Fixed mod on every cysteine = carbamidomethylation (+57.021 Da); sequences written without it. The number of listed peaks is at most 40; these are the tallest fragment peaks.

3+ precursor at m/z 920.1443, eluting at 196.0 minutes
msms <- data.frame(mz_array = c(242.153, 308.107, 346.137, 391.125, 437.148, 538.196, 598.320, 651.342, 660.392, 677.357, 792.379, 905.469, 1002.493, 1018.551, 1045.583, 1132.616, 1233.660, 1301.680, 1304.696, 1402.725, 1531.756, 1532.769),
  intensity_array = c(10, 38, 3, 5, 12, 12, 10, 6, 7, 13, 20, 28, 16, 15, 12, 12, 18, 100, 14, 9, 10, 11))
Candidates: {"AVALDQPVADFQAQATSGQTVSLAELK": "good, 90%"}
PTMs: none
Chemical formula: C120H196N32O42
Theoretical neutral mass: 2757.4185 Da
Intensity explained: 25%
Bonds covered: 7 of 26
Observed mass: 2757.411 Da
Stretches of unproven order: A1-A3, L4-Q6, P7-Q14, G18-V21, S22-K27
Assigned peaks: [(660.392, "y_6"), (1045.583, "y_10"), (1132.616, "y_11"), (1233.660, "y_12"), (1304.696, "y_13"), (242.153, "b_3"), (598.320, "b_6"), (677.357, "b_7-H2O")]

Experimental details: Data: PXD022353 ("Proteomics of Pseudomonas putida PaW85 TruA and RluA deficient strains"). The sample was obtained from Pseudomonas putida KT2440. Conditions of this sample: strain: PaW85 (KT2440 isogenic); material: whole cells; genotype: rluA deletion; medium: M9 glucose + casamino acids; time: mid-log phase. The digestion used trypsin. Data were collected on LTQ Orbitrap XL.